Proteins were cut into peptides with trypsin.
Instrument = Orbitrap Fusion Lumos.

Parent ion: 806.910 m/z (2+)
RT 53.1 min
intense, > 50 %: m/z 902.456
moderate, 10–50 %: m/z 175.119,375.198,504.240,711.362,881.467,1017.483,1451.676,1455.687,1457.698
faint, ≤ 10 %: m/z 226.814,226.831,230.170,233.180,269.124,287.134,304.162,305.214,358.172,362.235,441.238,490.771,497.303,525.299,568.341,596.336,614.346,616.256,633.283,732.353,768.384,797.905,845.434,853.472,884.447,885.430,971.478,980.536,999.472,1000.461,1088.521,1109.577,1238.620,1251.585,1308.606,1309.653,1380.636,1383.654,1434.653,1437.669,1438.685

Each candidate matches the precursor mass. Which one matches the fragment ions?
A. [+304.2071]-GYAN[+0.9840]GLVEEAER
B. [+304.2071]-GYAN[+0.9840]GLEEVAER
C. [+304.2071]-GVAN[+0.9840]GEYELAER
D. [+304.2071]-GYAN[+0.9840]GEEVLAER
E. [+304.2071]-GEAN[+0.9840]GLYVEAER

A, sequence [+304.2071]-GYAN[+0.9840]GLVEEAER. Match counts for b and y ions: 21 for A, 18 for B, 8 for C, 16 for D and 10 for E.

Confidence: 99%
Fragment matches:
- 175.119: y1
- 287.134: y2-NH3
- 304.162: y2
- 305.214: cleaved tag
- 358.172: y3-NH3
- 362.235: b1
- 375.198: y3
- 497.303: a2
- 504.240: y4
- 525.299: b2
- 568.341: a3
- 596.336: b3
- 616.256: y5-NH3
- 633.283: y5
- 711.362: b4
- 732.353: y6
- 768.384: b5
- 797.905: precursor-H2O++
- 845.434: y7
- 853.472: a6
- 881.467: b6
- 884.447: y8-H2O
- 885.430: y8-NH3
- 902.456: y8
- 980.536: b7
- 999.472: y9-H2O
- 1000.461: y9-NH3
- 1017.483: y9
- 1088.521: y10
- 1109.577: b8
- 1238.620: b9
- 1251.585: y11
- 1309.653: b10